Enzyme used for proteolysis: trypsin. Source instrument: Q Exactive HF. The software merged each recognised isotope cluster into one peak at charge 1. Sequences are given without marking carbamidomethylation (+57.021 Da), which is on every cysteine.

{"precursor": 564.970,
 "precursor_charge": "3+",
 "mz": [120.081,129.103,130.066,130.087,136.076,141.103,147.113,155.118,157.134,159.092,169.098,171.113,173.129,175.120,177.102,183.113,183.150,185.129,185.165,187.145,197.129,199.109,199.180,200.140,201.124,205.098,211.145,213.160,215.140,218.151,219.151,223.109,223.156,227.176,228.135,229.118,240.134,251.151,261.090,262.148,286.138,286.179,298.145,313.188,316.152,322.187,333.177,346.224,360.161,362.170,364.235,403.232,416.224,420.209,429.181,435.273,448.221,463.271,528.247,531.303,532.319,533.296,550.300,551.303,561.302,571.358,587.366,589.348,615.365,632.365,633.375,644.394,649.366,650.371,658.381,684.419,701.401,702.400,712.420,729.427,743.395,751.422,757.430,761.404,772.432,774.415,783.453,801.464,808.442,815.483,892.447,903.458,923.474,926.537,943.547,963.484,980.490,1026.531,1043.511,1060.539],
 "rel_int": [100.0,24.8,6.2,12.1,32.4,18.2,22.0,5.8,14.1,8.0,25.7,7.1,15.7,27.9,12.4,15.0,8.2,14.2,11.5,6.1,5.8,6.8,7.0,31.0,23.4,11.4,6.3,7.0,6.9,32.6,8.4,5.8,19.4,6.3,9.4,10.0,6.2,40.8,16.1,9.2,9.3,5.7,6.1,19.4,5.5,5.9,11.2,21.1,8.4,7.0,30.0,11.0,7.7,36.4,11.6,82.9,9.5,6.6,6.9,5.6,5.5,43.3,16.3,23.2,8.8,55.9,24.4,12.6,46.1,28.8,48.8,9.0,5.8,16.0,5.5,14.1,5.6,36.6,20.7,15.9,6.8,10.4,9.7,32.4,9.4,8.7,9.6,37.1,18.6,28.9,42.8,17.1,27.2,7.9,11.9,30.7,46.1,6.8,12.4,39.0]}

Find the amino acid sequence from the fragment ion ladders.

The precursor at m/z 564.970, charge 3+, has a neutral mass of 1691.888 Da.

In the y series, reading runs from the C-terminus and begins at water plus a proton (19.018):
y1 147.113: +128.095 = K
y2 218.151: +71.038 = A
y3 333.177: +115.026 = D
y4 420.209: +87.032 = S
y5 533.296: +113.087 = L/I
y6 632.365: +99.069 = V
y7 761.404: +129.039 = E
y8 892.447: +131.043 = M
y9 963.484: +71.037 = A
y10 1060.539: +97.055 = P
Step from the final y ion to the whole peptide (MH+): 632.36 = a stretch of undetermined residues

The b-ion series, read from the N-terminus, with a start of 1.007 (one proton):
b2 251.151: +250.144 = a gap (could be H + L/I, in either order)
b3 364.235: +113.084 = L/I
b4 435.273: +71.038 = A
b6 633.375: +198.102 = a gap (could be P + T, in either order)
b8 801.464: +168.089 = a gap (could be A + P, in either order)

Together the steps give [250.144]LA[198.102]PAMEVLSDAK, with each open stretch written as its mass. Mass does not tell L from I, so L stands for either.

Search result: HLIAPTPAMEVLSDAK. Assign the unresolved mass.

The gap of 250.144 is HL, calculated 250.143.
The gap of 198.102 is PT, calculated 198.100.
Whole peptide: calculated 1691.892 Da, measured 1691.888.

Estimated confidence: 99%
Annotated peaks: 129.103 [y1-H2O], 130.087 [y1-NH3], 141.103 [internal-AP-CO], 147.113 [y1], 157.134 [internal-IA-CO], 169.098 [internal-AP], 171.113 [internal-PT-CO], 185.129 [internal-IA], 185.165 [internal-VL-CO], 199.109 [internal-PT], 199.180 [internal-LI-CO], 200.140 [y2-H2O], 201.124 [y2-NH3], 213.160 [internal-VL], 218.151 [y2], 223.156 [a2], 227.176 [internal-LI], 229.118 [internal-EV], 251.151 [b2], 261.090 [internal-ME], 316.152 [y3-NH3], 333.177 [y3], 346.224 [b3-H2O], 360.161 [internal-MEV], 364.235 [b3], 420.209 [y4], 429.181 [internal-PAME], 435.273 [b4], 528.247 [internal-PAMEV], 533.296 [y5], 615.365 [b6-H2O], 632.365 [y6], 633.375 [b6], 712.420 [b7-H2O], 743.395 [y7-H2O], 761.404 [y7], 783.453 [b8-H2O], 801.464 [b8], 892.447 [y8], 963.484 [y9], 1043.511 [y10-NH3], 1060.539 [y10]